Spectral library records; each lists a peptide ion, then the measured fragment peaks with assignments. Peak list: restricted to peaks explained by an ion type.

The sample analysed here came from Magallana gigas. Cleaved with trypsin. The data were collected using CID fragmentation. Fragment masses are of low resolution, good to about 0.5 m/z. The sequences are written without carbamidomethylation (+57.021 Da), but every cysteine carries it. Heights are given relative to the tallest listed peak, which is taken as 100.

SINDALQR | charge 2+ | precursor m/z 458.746
173.1	30	a(2)
175.1	5	y(1)
201.1	19	b(2)
303.2	9	y(2)
315.3	4	b(3)
358.9	15	y(6)^2+
416.3	11	y(3)
417.3	3	y(3) iso1
430.3	6	b(4)
449.9	34	prec-H2O^2+
483.2	3	b(5)-H2O
487.3	7	y(4)
501.3	4	b(5)
596.3	3	b(6)-H2O
602.3	11	y(5)
603.3	3	y(5) iso1
614.3	3	b(6)
716.4	100	y(6)
717.4	29	y(6) iso1
742.4	3	b(7)
Confidence: 0.99